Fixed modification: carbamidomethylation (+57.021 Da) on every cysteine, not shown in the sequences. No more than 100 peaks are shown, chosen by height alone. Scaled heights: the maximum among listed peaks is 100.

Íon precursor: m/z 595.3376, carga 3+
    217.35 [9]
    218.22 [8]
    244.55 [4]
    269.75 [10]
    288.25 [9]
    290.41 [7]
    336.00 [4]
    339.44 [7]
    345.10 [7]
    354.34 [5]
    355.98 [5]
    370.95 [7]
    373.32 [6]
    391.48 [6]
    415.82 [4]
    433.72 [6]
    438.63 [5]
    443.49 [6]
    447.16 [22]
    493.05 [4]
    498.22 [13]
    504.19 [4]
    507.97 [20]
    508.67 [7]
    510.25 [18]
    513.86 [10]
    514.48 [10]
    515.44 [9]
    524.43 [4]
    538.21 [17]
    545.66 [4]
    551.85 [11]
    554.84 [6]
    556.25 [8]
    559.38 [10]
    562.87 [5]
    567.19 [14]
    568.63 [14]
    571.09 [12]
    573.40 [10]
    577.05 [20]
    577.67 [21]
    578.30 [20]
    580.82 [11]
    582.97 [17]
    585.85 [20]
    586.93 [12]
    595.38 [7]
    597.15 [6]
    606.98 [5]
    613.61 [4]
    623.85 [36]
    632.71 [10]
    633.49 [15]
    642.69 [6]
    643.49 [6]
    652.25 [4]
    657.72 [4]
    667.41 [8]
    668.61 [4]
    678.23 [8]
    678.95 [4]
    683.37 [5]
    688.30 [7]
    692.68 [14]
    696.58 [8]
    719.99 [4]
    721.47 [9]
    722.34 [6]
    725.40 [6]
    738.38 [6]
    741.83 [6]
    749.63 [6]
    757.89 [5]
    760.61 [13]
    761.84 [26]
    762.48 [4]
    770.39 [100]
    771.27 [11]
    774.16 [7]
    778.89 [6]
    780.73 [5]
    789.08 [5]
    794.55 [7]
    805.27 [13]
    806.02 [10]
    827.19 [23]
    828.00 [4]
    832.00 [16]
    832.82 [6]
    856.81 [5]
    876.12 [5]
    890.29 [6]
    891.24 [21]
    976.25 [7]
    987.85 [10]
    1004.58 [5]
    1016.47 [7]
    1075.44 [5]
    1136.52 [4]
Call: MLFKELELNQHLLR (prob. 99%)
Formula: C81H134N22O21S
Error: +5.3 ppm
Intensity explained: 26%
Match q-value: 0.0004
Protein: ATP-dependent RNA helicase CshA (C8U37_11537, A0A2T5IGJ4)
Residues whose order the peaks leave open: F3-K4, L6-E7, N9-Q10, L13-R14
Assignments:
269.75 → y4++
288.25 → y2
447.16 → y7++
538.21 → y4
568.63 → y9++
623.85 → b10++
632.71 → y10++
692.68 → b11++
770.39 → y12++
827.19 → y13++
1004.58 → b8

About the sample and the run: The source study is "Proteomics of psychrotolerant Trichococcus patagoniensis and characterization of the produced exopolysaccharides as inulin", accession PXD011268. The biological material was derived from Trichococcus patagoniensis. Sample details: strain: DSM 18806T; material: cells; treatment: growth at 0 °C; extract: French press lysate, in-gel tryptic digest; fraction: gel slice b. Proteolytic enzyme: trypsin. Spectra were recorded on LTQ Orbitrap using CID fragmentation. The fragment scans are low resolution (about ±0.5 m/z).